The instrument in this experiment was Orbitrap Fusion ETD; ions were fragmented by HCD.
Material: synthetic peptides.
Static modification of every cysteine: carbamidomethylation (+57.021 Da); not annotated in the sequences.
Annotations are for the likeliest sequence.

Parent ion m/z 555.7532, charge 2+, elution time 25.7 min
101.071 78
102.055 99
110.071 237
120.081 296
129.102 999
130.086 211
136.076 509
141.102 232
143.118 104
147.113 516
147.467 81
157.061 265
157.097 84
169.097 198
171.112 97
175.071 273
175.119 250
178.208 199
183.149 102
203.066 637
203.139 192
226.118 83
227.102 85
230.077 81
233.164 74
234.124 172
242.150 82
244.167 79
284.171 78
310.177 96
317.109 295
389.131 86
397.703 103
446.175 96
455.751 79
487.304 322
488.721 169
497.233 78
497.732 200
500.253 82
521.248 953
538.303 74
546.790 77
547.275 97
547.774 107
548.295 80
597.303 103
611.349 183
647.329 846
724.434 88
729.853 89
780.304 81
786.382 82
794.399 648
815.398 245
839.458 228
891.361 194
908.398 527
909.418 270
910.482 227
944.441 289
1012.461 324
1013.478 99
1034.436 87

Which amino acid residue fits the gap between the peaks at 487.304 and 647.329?
The distance between the peaks is 160.025, which fits the residue mass of cysteine (C) with carbamidomethylation, 160.031.

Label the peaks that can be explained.
203.139	y2
487.304	y5
647.329	y6
794.399	y7
397.703	y7++
203.066	b2
317.109	b3
780.304	b6
242.150	y3-H2O
175.071	a2
120.081	immonium F

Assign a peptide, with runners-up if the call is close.
SDNFCRAGLA
Estimated probability: 99%

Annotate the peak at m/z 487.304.
m/z 487.304 = y5; the last 5 residues (RAGLA), charge 1+.

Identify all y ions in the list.
y2, y5, y6 and y7.

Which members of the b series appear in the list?
b2, b3 and b6.